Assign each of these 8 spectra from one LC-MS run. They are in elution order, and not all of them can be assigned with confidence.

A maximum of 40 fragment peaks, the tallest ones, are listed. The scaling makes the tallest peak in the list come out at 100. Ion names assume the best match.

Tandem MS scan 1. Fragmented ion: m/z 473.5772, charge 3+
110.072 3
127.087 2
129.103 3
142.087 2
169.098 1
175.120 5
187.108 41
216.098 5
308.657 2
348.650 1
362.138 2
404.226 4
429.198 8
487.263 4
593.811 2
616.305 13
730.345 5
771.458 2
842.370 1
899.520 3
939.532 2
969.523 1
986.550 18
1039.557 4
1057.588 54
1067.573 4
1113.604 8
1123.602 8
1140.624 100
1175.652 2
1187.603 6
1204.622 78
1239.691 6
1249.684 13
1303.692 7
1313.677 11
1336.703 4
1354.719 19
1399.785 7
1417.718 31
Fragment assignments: 175.120: y1+; 187.108: a2+; 216.098: int SQ; 362.138: b3+; 487.263: y4+; 593.811: y10-H2O++; 771.458: y6+; 899.520: y7+; 969.523: y8-NH3+; 986.550: y8+; 1057.588: y9+; 1140.624: y10-CH4SO+; 1187.603: y10-NH3+; 1204.622: y10+; 1239.691: y11-CH4SO+; 1303.692: y11+
Candidate: DVM(+15.99)ASQKRPSQR
Confidence: 0.99

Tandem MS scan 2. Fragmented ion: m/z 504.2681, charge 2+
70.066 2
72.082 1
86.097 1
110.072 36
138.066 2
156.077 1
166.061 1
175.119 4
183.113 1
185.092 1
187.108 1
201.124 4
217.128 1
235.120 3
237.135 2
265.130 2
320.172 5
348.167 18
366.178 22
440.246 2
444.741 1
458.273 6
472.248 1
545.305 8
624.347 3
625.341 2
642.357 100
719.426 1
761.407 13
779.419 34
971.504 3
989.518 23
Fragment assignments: 70.066: immonium P; 72.082: immonium V; 110.072: immonium H; 175.119: y1+; 185.092: int PS; 187.108: int VS; 201.124: a2+; 235.120: int HP; 237.135: int VH; 348.167: b3-H2O+; 366.178: b3+; 458.273: y4+; 545.305: y5+; 624.347: y6-H2O+; 642.357: y6+; 761.407: y7-H2O+; 779.419: y7+
Candidate: EVHPSPVSR
Confidence: 0.99

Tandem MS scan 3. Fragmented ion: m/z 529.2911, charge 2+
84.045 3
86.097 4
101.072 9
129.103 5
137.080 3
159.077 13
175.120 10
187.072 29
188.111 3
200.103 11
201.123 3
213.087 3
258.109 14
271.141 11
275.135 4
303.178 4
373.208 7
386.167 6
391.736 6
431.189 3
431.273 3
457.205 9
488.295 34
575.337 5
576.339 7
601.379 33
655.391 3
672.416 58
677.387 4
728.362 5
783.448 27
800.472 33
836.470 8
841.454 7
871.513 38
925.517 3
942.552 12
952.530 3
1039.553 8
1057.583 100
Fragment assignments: 84.045: immonium Q-NH3; 86.097: immonium L/I; 101.072: immonium Q; 159.077: a2+; 175.120: y1+; 187.072: b2+; 200.103: int AQ; 258.109: b3+; 271.141: int AAQ; 303.178: y2+; 386.167: b4+; 431.273: y3+; 457.205: b5+; 488.295: y4+; 601.379: y5+; 655.391: y6-NH3+; 672.416: y6+; 783.448: y7-NH3+; 800.472: y7+; 871.513: y8+; 925.517: y9-NH3+; 942.552: y9+; 1057.583: p+
Candidate: DAAQALGKQR
Confidence: 0.99

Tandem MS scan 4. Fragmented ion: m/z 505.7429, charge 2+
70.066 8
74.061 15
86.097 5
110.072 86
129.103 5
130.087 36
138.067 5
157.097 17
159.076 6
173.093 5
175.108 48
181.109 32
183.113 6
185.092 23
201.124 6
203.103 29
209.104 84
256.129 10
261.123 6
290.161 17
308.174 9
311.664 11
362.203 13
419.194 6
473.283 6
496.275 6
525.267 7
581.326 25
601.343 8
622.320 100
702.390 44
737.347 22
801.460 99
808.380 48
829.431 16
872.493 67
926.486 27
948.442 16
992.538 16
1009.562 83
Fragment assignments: 70.066: immonium P; 74.061: a1+; 129.103: y1-H2O+; 130.087: y1-NH3+; 175.108: a2+; 185.092: b2-H2O+; 203.103: b2+; 256.129: b3-H2O+; 311.664: y6++; 362.203: y4+; 419.194: int PYAS; 525.267: y5+; 622.320: y6+; 737.347: y7+; 808.380: y8+
Candidate: TTADPYASGK
Confidence: 0.99
Likely co-fragmented peptide: HAVTQLANR/2 at m/z 505.28, with 209.104: b2+; 308.174: b3+; 473.283: y4+; 601.343: y5+; 702.390: y6+; 801.460: y7+; 872.493: y8+

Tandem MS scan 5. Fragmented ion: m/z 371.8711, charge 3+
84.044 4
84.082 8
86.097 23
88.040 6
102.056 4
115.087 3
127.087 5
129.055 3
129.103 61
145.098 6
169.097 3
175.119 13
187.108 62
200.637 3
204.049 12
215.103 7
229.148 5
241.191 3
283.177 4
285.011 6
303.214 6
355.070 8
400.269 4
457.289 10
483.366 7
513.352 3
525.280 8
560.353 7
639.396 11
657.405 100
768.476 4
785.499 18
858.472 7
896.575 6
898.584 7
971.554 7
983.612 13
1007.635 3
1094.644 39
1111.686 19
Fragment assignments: 84.044: immonium E-H2O; 84.082: immonium K-NH3; 86.097: immonium L/I; 102.056: immonium E; 145.098: a2+; 175.119: y1+; 303.214: y2+; 513.352: y4+
Candidate: TANEANPLKR
Confidence: 0.90
Likely co-fragmented peptide: DVIKPGTVKR/3 at m/z 371.56, with 215.103: b2+; 560.353: y5+; 657.405: y6+; 785.499: y7+; 898.584: y8+

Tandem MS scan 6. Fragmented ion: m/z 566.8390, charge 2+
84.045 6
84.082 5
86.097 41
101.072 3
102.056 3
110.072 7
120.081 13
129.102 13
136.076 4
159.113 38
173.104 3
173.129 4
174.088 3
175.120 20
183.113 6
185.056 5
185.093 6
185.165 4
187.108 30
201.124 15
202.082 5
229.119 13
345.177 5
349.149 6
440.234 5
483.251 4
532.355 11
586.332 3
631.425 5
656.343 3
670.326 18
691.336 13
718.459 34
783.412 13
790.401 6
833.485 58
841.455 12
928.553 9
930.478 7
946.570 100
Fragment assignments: 84.082: immonium K-NH3; 86.097: immonium L/I; 159.113: a2+; 173.129: int VT-CO; 175.120: y1+; 183.113: int VT-H2O; 187.108: b2+; 201.124: int VT; 229.119: int ID; 532.355: y4+; 631.425: y5+; 718.459: y6+; 833.485: y7+; 928.553: y8-H2O+; 946.570: y8+
Candidate: SVIDSVTKKR
Confidence: 0.99

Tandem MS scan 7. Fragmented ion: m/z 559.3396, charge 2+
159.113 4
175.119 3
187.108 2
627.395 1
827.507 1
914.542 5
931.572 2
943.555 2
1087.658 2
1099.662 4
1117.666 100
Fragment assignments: 159.113: a2+; 175.119: y1+; 187.108: b2+; 627.395: y5-NH3+; 827.507: y7-NH3+; 914.542: y8-NH3+; 931.572: y8+; 943.555: b9+; 1117.666: p+
Candidate: SVSSISRILR
Confidence: 0.60

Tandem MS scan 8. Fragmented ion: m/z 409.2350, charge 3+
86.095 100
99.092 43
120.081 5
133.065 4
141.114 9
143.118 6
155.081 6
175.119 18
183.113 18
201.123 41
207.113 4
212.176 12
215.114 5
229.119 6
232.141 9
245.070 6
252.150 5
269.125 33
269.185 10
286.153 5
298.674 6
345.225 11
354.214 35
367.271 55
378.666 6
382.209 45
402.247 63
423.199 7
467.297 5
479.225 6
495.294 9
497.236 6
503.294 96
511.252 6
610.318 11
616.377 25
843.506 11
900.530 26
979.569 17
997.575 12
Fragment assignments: 86.095: immonium L/I; 155.081: int PG; 175.119: y1+; 201.123: a2+; 215.114: y2-NH3+; 229.119: b2+; 232.141: y2+; 252.150: y5++; 269.125: int PGGG; 345.225: y3+; 382.209: int PGGGI; 402.247: y4+; 479.225: b6-H2O+; 495.294: int PGGGII; 497.236: b6+; 503.294: y5+; 610.318: b7+; 616.377: y6+; 843.506: y9+; 900.530: y10+; 979.569: y11-H2O+; 997.575: y11+
Candidate: EVPGGGIITGIGR
Confidence: 0.99

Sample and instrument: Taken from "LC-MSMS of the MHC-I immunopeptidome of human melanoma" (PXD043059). Species of origin: Homo sapiens. Sample details: extract: MHC class I immunoprecipitated peptides. The peptides were analyzed without enzymatic digestion. Spectra were acquired on orbitrap.